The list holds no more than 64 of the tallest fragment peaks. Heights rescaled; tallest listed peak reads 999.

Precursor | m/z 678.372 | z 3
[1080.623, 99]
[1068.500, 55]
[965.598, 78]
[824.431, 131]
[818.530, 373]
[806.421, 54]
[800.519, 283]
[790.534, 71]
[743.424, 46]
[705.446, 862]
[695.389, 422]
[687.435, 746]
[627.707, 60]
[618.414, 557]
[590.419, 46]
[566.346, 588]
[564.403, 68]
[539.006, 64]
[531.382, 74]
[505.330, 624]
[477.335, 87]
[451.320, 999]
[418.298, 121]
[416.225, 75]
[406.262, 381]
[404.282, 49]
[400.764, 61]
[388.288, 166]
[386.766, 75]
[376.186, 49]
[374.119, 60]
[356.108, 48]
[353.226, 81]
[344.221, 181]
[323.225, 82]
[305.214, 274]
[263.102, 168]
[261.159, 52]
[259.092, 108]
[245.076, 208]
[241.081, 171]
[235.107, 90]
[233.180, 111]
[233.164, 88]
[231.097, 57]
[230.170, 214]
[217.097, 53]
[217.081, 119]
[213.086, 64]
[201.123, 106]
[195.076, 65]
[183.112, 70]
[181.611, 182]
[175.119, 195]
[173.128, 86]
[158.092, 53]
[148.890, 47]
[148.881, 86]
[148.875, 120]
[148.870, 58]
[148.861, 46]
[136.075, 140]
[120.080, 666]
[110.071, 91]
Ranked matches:
#1 (tmtpro)-TVLSLFDEEEDK(tmtpro) (0.99)
Cleavages seen: 11 of 11 | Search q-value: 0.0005 | Precursor neutral mass: 2032.094 Da | Order taken from the database: none
Peak identities: 451.320 y1; 566.346 y2; 695.389 y3; 824.431 y4; 1068.500 y6; 406.262 b1; 505.330 b2; 618.414 b3; 705.446 b4; 818.530 b5; 965.598 b6; 1080.623 b7; 806.421 y4-H2O; 687.435 b4-H2O; 800.519 b5-H2O; 477.335 a2; 590.419 a3; 790.534 a5; 173.128 internal LS-CO; 183.112 internal LS-H2O; 201.123 internal LS; 217.081 internal DE-CO; 231.097 internal EE-CO; 233.164 internal LF-CO; 235.107 internal FD-CO; 241.081 internal EE-H2O; 245.076 internal DE; 259.092 internal EE; 261.159 internal LF; 263.102 internal FD; 356.108 internal DEE-H2O; 374.119 internal DEE; 376.186 internal LFD; 120.080 Imm-F; 305.214 cleaved tag

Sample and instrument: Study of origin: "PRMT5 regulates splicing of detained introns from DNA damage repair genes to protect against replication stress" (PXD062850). Organism of origin: Homo sapiens. Proteins were digested with trypsin. Peptides were fragmented with HCD and the spectra were recorded on Orbitrap Eclipse.